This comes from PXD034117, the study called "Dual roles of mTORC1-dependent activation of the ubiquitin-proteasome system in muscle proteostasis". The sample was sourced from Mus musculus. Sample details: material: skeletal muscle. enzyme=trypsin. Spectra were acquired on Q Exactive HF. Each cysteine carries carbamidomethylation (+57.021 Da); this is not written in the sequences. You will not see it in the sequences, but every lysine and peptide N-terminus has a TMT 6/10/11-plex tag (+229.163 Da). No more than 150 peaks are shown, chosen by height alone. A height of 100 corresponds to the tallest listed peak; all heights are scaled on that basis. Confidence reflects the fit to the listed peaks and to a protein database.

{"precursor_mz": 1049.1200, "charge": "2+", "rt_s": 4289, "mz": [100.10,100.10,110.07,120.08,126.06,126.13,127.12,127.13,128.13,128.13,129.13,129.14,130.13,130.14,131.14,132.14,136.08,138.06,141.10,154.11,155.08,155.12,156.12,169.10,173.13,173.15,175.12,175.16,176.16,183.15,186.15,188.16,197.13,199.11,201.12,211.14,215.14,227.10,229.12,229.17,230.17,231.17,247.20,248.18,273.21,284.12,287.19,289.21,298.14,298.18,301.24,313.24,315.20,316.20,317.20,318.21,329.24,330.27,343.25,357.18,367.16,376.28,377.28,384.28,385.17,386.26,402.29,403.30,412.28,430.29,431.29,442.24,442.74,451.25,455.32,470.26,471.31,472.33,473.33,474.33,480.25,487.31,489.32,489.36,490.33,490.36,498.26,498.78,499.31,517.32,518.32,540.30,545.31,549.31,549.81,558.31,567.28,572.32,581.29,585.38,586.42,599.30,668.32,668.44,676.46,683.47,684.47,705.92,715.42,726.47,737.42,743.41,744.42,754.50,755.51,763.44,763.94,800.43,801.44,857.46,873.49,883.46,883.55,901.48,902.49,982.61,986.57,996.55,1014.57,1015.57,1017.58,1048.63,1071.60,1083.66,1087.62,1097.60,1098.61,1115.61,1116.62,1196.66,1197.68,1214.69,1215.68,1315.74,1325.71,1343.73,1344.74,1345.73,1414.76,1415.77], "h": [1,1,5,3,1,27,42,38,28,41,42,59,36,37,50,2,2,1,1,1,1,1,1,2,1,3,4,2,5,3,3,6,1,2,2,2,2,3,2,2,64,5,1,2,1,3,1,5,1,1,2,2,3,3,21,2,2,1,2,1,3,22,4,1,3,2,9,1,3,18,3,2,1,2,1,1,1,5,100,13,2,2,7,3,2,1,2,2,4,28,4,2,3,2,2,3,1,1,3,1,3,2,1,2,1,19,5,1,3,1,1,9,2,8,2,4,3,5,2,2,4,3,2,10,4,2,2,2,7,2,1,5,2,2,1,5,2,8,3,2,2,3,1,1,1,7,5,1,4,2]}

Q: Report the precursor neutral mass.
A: Mass (neutral) 2096.225 Da, computed as (m/z − 1.00728) × 2.

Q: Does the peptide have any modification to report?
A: No reportable modification.

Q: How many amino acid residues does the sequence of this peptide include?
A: 16 residues.

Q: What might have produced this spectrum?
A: SLSPEGTLTVEAPLPK 99%

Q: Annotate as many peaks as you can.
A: 376.28 = y1, 473.33 = y2, 586.42 = y3, 683.47 = y4, 754.50 = y5, 883.55 = y6, 982.61 = y7, 1083.66 = y8, 317.20 = b1, 430.29 = b2, 517.32 = b3, 743.41 = b5, 800.43 = b6, 901.48 = b7, 1014.57 = b8, 1115.61 = b9, 1214.69 = b10, 1343.73 = b11, 1414.76 = b12, 455.32 = y2-18, 412.28 = b2-18, 499.31 = b3-18, 883.46 = b7-18, 996.55 = b8-18, 1097.60 = b9-18, 1325.71 = b11-18, 289.21 = a1, 402.29 = a2, 489.32 = a3, 715.42 = a5, 873.49 = a7, 986.57 = a8, 1087.62 = a9, 1315.74 = a11, 141.10 = internal-AP-28, 169.10 = internal-AP, 173.13 = internal-LS-28, 183.15 = internal-PL-28, 197.13 = internal-TL-18, 199.11 = internal-PE-28, 201.12 = internal-LS, 211.14 = internal-PL, 215.14 = internal-TL, 227.10 = internal-PE, 229.12 = internal-VE, 284.12 = internal-PEG, 298.14 = internal-EAP, 298.18 = internal-LSP, 385.17 = internal-PEGT, 498.26 = internal-PEGTL, 599.30 = internal-PEGTLT, 230.17 = cleaved tag, 126.13 = reporter, 127.12 = reporter, 127.13 = reporter, 128.13 = reporter, 128.13 = reporter, 129.13 = reporter, 129.14 = reporter, 130.13 = reporter, 130.14 = reporter, 131.14 = reporter, 132.14 = reporter M+1, 231.17 = cleaved tag M+1, 318.21 = b1 M+1, 377.28 = y1 M+1, 403.30 = a2 M+1, 431.29 = b2 M+1, 474.33 = y2 M+1, 490.33 = a3 M+1, 518.32 = b3 M+1, 684.47 = y4 M+1, 744.42 = b5 M+1, 755.51 = y5 M+1, 801.44 = b6 M+1, 902.49 = b7 M+1, 1015.57 = b8 M+1, 1098.61 = b9-18 M+1, 1116.62 = b9 M+1, 1215.68 = b10 M+1, 1344.74 = b11 M+1, 1345.73 = b11 M+2, 1415.77 = b12 M+1

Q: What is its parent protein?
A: Heat shock protein beta-1 (Hspb1, P14602), residues 160 to 175.

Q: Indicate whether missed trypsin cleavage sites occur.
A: Missed sites: 0.

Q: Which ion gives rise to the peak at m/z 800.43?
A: That peak, m/z 800.43, is b6: the first 6 residues (SLSPEG), charge 1+.

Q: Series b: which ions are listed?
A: b1, b2, b3, b5, b6, b7, b8, b9, b10, b11 and b12.